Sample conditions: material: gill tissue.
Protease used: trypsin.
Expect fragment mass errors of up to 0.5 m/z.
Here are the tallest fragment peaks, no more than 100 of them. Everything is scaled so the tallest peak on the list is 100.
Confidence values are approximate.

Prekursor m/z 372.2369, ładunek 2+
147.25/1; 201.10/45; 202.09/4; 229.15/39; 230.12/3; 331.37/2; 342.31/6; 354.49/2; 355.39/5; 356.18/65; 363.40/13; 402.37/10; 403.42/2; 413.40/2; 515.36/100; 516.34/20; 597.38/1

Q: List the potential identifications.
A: DILAALK
Certainty: 0.95
Other candidates: nothing close

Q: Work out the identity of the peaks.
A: 147.25: y(1) +K, 331.37: y(3) +AL, 402.37: y(4) +A, 515.36: y(5) +L, 229.15: b(2) +DI, 342.31: b(3) +L, 413.40: b(4) +A, 597.38: b(6) +AL, 201.10: a(2), 363.40: parent-H2O++, 403.42: y(4) isotope, 516.34: y(5) isotope

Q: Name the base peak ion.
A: The peak at m/z 515.36 is the ion y(5), which here means the last 5 residues (LAALK), charge 1+.

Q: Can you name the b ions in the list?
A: b2, b3, b4 and b6.

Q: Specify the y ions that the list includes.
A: y1, y3, y4 and y5.

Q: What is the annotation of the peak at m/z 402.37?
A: The peak at m/z 402.37 comes from y(4), that is, the last 4 residues (AALK), charge 1+.